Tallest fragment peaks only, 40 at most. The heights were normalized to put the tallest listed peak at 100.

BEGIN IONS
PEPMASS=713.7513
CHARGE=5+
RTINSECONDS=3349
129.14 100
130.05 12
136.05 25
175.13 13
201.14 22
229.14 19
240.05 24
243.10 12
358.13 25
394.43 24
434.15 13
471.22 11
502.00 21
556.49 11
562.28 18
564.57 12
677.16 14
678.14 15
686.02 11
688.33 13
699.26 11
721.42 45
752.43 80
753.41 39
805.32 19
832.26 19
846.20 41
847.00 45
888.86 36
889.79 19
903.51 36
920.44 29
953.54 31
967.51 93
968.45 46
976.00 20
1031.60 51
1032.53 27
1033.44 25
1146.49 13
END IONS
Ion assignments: 175.13 [y1 +R], 434.15 [y3 +QM], 562.28 [y4 +K], 677.16 [y5 +D], 805.32 [y6 +Q], 920.44 [y7 +D], 1146.49 [y9 +IL], 752.43 [y12 2+ +PME], 229.14 [b2 +EV], 556.49 [b9 2+], 721.42 [b12 2+ +SNE], 846.20 [b14 2+ +YS], 967.51 [b16 2+ +IE], 1031.60 [b17 2+ +K], 688.33 [b17 3+], 201.14 [a2], 136.05 [imm. Y]
Possible sequences: {"EVRPNIMDRSNEYSIEKPMEILDQDKQMR": "99%"}
Molecular formula: C149H246N44O51S3
Theoretical neutral mass: 3563.7171 Da
Matched intensity: 45%
Bonds covered: 13 of 28
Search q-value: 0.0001
Measured neutral mass: 3563.720 Da

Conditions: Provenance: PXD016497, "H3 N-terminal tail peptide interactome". This sample is of Xenopus laevis origin. Experimental condition: material: egg extract; extract: biotinylated H3.3 N-terminal tail peptide pull-down, streptavidin beads. The enzyme used for digestion was trypsin. Acquisition details: instrument Orbitrap Fusion, fragmentation HCD. Fragments were measured at unit resolution, so match them within 0.5 m/z.